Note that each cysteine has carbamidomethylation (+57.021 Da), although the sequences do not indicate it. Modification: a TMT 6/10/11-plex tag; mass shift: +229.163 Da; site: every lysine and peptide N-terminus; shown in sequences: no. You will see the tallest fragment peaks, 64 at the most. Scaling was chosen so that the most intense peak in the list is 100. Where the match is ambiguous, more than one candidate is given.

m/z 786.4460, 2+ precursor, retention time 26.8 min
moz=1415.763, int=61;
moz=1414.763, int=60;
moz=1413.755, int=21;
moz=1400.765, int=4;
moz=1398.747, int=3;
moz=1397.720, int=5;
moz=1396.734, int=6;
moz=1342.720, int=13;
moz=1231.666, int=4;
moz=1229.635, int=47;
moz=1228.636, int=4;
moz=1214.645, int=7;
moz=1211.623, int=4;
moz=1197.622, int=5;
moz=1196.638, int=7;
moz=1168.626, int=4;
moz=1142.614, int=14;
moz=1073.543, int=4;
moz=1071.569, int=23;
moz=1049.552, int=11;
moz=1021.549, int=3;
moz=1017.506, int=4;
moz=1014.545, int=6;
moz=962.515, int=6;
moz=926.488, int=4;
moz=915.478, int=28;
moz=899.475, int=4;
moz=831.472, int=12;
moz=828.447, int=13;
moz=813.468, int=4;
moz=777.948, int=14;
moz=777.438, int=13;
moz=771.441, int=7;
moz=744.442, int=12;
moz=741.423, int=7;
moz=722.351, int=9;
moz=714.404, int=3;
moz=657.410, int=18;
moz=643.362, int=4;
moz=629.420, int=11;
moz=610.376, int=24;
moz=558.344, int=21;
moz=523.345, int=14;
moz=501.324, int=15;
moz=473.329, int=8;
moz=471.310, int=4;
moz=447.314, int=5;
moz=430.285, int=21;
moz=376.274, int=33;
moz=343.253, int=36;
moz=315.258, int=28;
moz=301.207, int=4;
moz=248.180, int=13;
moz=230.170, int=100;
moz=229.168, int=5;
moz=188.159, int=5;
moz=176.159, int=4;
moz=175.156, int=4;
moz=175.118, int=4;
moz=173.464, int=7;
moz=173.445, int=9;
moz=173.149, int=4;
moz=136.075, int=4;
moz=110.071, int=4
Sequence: ISAGVSSMSFK, very high
PTMs: only the fixed ones
Bonds covered: 10 of 10
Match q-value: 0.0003
Order taken from the database: none
Peaks accounted for: 376.27 (y1), 523.35 (y2), 610.38 (y3), 741.42 (y4), 828.45 (y5), 915.48 (y6), 1014.55 (y7), 1071.57 (y8), 1142.61 (y9), 1229.64 (y10), 343.25 (b1), 430.29 (b2), 501.32 (b3), 558.34 (b4), 657.41 (b5), 744.44 (b6), 831.47 (b7), 962.52 (b8), 1049.55 (b9), 1211.62 (y10-H2O), 813.47 (b7-H2O), 315.26 (a1), 473.33 (a3), 629.42 (a5), 1021.55 (a9), 777.44 (precursor-H2O++), 230.17 (whole tag)

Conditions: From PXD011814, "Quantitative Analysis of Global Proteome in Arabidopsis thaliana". Material from Arabidopsis thaliana was analysed. The sample: material: seedling. The peptides result from digestion with trypsin. Which instrument and fragmentation? Q Exactive and HCD.